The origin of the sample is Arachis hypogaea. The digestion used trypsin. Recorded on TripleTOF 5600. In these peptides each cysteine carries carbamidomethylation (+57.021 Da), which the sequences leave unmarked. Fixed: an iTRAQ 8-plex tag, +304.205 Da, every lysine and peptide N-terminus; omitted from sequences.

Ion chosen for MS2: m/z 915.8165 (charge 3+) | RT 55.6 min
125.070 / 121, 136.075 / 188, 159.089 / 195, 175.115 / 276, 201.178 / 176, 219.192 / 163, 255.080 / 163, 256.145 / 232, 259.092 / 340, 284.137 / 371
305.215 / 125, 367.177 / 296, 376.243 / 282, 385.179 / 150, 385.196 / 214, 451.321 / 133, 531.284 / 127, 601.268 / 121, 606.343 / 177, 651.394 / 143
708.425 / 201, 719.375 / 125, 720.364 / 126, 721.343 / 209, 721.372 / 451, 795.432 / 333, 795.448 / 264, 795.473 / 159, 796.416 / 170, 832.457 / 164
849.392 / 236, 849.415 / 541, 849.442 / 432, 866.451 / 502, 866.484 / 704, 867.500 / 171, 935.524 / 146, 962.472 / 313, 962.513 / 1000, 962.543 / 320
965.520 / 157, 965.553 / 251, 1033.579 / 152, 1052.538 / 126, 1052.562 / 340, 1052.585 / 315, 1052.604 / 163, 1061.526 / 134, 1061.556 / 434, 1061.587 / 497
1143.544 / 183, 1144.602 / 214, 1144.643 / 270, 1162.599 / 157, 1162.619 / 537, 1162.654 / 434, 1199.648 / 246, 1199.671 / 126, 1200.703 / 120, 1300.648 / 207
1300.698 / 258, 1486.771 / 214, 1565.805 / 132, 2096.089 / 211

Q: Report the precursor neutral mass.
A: Applying (m/z − 1.00728) × 3 yields 2744.428 Da.

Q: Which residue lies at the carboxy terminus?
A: R = arginine.

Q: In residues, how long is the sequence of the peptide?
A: 22 residues in total.

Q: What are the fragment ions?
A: 651.394 [y5]; 795.432 [y7]; 866.484 [y8]; 965.553 [y9]; 1052.562 [y10]; 1199.648 [y11]; 1300.698 [y12]; 1486.771 [y13]; 376.243 [b1]; 606.343 [b3]; 721.372 [b4]; 849.415 [b5]; 962.513 [b6]; 1061.587 [b7]; 1162.619 [b8]; 849.442 [y8-NH3]; 1565.805 [y14-H2O]; 1061.556 [y19-H2O++]; 1144.602 [b8-H2O]; 136.075 [immonium Y]; 305.215 [intact tag]

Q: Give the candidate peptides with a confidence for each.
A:
- ATEDQLVTPWTFSVASGYSLLR: near certain, 99%

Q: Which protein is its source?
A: Malic enzyme (Ahy_A03g014492, A0A445DXU1), residues 36 to 57.

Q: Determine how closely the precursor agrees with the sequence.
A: Computed m/z 915.8182, giving -1.9 ppm error.

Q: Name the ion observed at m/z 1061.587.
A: Peak m/z 1061.587 -> b7: the first 7 residues (ATEDQLV), charge 1+.

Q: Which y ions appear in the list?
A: y5, y7, y8, y9, y10, y11, y12 and y13.